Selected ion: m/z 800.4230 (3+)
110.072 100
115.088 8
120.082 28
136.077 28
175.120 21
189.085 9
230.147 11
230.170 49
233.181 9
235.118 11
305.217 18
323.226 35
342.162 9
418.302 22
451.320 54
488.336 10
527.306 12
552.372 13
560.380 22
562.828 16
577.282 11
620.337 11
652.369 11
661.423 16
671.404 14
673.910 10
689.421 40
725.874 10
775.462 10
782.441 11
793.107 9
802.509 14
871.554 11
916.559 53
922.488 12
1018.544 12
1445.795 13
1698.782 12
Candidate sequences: {"[TMTpro]-LAAELNHAQESMEGYK[TMTpro]": "very strong, 99%"}
Modifications: a TMTpro tag on the N-terminus and a TMTpro tag on K16; Elemental formula: C92[13C]14H169N23[15N]4O33S; Calculated monoisotopic mass: 2398.2448 Da; Precursor mass error: +1.0 ppm; Matched intensity: 58%; Cleavages seen: 10 of 15; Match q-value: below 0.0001; Measured neutral mass: 2398.247 Da; Order not fixed by the main ion series: Q9-E10, S11-E13, G14-Y15
Labelled peaks: 110.072: imm(H); 451.320: y1; 916.559: b6; 689.421: b4; 136.077: imm(Y); 560.380: b3; 418.302: b1; 305.217: whole tag; 661.423: a4; 562.828: b8++; 671.404: y3; 802.509: b5; 1018.544: y6; 527.306: b7++; 782.441: y4-H2O; 725.874: b11-H2O++

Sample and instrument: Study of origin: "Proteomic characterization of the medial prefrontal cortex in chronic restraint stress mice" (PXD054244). This sample is of Mus musculus origin. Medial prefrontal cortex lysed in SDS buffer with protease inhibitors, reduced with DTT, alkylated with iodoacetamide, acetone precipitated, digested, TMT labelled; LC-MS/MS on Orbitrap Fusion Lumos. Experimental condition: material: medial prefrontal cortex. Cleavage enzyme: trypsin. Measured on Orbitrap Fusion Lumos.